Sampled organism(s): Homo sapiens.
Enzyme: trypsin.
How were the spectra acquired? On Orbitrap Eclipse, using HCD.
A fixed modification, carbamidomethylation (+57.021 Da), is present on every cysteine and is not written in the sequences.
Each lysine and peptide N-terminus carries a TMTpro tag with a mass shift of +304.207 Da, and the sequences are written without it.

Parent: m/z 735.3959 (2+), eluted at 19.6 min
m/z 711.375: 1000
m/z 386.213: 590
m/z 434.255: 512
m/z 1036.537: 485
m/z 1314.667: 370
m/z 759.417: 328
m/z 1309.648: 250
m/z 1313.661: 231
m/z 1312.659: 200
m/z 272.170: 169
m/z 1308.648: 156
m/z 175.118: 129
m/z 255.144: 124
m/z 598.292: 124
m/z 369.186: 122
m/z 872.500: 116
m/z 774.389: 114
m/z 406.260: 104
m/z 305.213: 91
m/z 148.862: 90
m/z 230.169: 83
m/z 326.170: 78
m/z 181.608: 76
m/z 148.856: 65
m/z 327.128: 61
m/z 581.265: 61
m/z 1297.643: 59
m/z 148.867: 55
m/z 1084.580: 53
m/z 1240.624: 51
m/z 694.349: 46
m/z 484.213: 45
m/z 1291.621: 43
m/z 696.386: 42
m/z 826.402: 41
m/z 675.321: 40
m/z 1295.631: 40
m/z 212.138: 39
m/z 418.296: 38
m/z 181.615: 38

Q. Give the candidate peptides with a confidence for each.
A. EPLDLPDNPR
Estimated confidence: 99%
Alternative assignments: none

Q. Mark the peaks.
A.
m/z 175.118: y1
m/z 255.144: y2-NH3
m/z 272.170: y2
m/z 305.213: cleaved tag
m/z 326.170: PLD internal
m/z 327.128: PDN internal
m/z 369.186: y3-NH3
m/z 386.213: y3
m/z 406.260: a1
m/z 434.255: b1
m/z 484.213: y4-NH3
m/z 581.265: y5-NH3
m/z 598.292: y5
m/z 694.349: y6-NH3
m/z 711.375: y6
m/z 759.417: b4
m/z 826.402: y7
m/z 872.500: b5
m/z 1036.537: y9
m/z 1084.580: b7

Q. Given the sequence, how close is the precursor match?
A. With a calculated m/z of 735.3996, the error comes to -5.0 ppm.

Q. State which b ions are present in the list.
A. b1, b4, b5 and b7.

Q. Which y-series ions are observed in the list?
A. y1, y2, y3, y5, y6, y7 and y9.